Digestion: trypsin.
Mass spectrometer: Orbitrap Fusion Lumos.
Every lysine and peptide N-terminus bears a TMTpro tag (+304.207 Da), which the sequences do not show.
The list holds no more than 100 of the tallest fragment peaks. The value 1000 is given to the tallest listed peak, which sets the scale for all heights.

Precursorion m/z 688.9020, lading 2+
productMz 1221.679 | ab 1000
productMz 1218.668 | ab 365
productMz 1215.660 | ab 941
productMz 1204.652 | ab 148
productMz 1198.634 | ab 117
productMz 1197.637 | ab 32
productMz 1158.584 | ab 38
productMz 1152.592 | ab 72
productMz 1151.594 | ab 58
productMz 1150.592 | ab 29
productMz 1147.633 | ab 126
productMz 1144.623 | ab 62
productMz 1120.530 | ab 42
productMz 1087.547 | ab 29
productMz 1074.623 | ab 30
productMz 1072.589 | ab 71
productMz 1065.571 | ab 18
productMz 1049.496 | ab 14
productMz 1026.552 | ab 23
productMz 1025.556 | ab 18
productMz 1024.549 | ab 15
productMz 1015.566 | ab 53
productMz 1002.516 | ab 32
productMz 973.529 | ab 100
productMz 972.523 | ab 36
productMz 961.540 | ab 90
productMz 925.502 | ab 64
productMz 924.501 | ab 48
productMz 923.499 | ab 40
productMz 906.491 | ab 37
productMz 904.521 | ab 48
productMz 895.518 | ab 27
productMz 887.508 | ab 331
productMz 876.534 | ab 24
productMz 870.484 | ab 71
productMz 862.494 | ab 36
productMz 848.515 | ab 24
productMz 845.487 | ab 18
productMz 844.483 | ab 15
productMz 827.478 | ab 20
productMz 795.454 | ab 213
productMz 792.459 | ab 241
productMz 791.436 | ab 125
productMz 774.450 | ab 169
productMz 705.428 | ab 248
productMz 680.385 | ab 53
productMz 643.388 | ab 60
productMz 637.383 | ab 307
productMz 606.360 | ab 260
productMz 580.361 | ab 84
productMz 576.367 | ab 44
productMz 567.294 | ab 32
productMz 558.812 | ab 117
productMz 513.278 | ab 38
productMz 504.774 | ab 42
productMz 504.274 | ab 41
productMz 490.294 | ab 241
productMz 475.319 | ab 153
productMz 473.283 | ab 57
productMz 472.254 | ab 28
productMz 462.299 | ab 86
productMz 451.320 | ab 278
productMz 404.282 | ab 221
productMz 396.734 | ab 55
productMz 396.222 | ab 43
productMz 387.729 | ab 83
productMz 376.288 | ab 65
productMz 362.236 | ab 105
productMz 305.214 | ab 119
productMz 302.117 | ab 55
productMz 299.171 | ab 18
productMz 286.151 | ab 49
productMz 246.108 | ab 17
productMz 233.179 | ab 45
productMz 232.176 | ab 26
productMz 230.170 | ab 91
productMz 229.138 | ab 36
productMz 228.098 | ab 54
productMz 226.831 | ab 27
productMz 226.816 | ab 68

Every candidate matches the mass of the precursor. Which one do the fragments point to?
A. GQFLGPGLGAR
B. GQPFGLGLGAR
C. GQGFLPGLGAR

The answer is B.

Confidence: secure, 99%
Fragment assignments: {"286.151": "y3-NH3", "305.214": "intact tag", "362.236": "b1", "462.299": "a2", "473.283": "y5", "490.294": "b2", "643.388": "y7", "680.385": "precursor-NH3^2", "791.436": "b5", "870.484": "y9-NH3", "887.508": "y9", "904.521": "b6", "961.540": "b7", "1015.566": "y10", "1074.623": "b8"}
Likely also present: VAMVSMTGSVSAGEK (3+), giving y1 451.320, b2 475.319, y2 580.361, b3 606.360, y3 637.383, b4 705.428, b5 792.459, y5 795.454, b6 923.499, b7 1024.549